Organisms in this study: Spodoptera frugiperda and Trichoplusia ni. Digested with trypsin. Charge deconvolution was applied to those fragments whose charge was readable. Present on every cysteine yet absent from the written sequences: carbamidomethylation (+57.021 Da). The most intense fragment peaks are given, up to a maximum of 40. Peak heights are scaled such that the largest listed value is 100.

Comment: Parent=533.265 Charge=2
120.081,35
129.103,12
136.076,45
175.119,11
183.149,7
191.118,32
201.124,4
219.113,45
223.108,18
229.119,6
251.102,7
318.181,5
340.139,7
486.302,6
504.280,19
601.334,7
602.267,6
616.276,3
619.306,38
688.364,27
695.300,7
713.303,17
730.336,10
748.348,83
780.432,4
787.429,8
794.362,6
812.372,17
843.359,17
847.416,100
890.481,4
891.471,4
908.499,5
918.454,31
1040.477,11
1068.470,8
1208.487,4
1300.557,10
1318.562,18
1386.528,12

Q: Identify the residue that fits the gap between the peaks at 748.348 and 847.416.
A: The separation is 99.068, consistent with valine (V) at residue mass 99.068.

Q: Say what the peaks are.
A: [(175.119, "y1"), (504.280, "y4"), (619.306, "y5"), (748.348, "y6"), (847.416, "y7"), (918.454, "y8"), (219.113, "b2"), (318.181, "b3"), (730.336, "y6-18"), (191.118, "a2"), (201.124, "int. VE-28"), (229.119, "int. VE"), (120.081, "imm F")]

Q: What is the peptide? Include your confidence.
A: FAVEDTLDR (0.99)

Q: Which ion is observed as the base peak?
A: Peak m/z 847.416 -> y7: the last 7 residues (VEDTLDR), charge 1+.

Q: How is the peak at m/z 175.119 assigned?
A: Peak at m/z 175.119, assigned y1: the last residue (R), charge 1+.

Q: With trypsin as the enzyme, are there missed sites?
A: Zero.

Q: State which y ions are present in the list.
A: y1, y4, y5, y6, y7 and y8.